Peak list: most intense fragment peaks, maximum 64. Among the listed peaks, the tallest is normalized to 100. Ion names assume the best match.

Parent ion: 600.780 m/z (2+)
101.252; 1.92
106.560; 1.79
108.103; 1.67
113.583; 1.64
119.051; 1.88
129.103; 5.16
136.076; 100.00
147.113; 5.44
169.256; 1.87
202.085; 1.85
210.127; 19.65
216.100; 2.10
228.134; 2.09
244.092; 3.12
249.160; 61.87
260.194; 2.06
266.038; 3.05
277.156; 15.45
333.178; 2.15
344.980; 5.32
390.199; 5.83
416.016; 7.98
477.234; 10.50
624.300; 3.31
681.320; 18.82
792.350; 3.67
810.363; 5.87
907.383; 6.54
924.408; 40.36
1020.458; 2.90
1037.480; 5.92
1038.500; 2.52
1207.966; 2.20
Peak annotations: y1 = 147.11; y3 = 333.18; y4 = 390.20; y5 = 477.23; y6 = 624.30; y7 = 681.32; y8 = 810.36; y9 = 924.41; b2 = 277.16; y1-H2O = 129.10; y8-H2O = 792.35; y10-NH3 = 1020.46; a2 = 249.16; int. SGG = 202.09; int. NE-CO = 216.10; int. LN = 228.13; int. NE = 244.09; imm Y = 136.08
Match: YLNEGFSGGEK (99%)
Monoisotopic mass: 1199.5459 Da
Cleavages seen: 8 of 10
Organism: Bacillus subtilis
Residues the ladder does not order: Y1-L2, G9-E10

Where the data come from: This sample is of Bacillus subtilis subsp. subtilis str. 168 origin. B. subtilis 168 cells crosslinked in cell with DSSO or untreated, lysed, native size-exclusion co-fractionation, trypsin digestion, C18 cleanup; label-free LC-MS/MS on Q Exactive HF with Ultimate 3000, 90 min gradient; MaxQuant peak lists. Conditions of this sample: strain: 168. Cleaved with trypsin.